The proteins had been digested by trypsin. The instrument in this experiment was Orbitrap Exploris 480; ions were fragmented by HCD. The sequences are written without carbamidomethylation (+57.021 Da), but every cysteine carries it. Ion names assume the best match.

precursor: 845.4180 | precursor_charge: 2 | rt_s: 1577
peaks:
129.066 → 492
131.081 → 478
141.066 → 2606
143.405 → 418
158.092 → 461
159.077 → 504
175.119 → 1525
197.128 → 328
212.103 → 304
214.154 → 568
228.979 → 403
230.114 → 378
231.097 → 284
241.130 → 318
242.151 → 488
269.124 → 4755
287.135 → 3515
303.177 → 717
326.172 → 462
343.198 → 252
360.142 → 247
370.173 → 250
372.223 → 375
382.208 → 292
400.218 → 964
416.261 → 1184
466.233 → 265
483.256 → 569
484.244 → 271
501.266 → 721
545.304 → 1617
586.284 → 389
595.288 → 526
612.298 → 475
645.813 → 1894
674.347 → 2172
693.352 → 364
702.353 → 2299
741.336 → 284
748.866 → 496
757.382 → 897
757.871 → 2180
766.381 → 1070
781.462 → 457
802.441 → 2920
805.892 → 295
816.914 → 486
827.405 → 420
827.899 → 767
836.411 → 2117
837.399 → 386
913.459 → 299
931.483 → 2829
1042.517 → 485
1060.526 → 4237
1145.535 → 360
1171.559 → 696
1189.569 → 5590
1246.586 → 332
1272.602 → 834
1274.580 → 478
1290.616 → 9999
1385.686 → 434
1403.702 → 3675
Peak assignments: 175.119 (y1 +R); 303.177 (y2 +Q); 416.261 (y3 +L); 545.304 (y4 +E); 674.347 (y5 +E); 802.441 (y6 +K); 931.483 (y7 +E); 1060.526 (y8 +E); 1189.569 (y9 +E); 595.288 (y9++); 1290.616 (y10 +T); 645.813 (y10++); 1403.702 (y11 +L); 702.353 (y11++); 766.381 (y12++ +Q); 816.914 (y13++ +T); 159.077 (b2 +GT); 287.135 (b3 +Q); 400.218 (b4 +L); 501.266 (b5 +T); 1145.535 (b10); 1274.580 (b11 +E); 158.092 (y1-NH3); 1042.517 (y8-H2O); 1171.559 (y9-H2O); 586.284 (y9-H2O++); 1272.602 (y10-H2O); 1385.686 (y11-H2O); 693.352 (y11-H2O++); 757.382 (y12-H2O++); 757.871 (y12-NH3++); 141.066 (b2-H2O); 269.124 (b3-H2O); 382.208 (b4-H2O); 483.256 (b5-H2O); 484.244 (b5-NH3); 612.298 (b6-H2O); 741.336 (b7-H2O); 131.081 (a2); 372.223 (a4); 1246.586 (a11); 836.411 (p-H2O++); 212.103 (int TQ-H2O); 214.154 (int QL-CO); 230.114 (int TQ); 231.097 (int TE); 242.151 (int QL); 343.198 (int TQL); 360.142 (int TEE)
ID: GTQLTEEEKEELQR (prob. 99%)
Share of listed intensity explained: 92% | Bond coverage: 13 of 13 | Precursor neutral mass: 1688.821 Da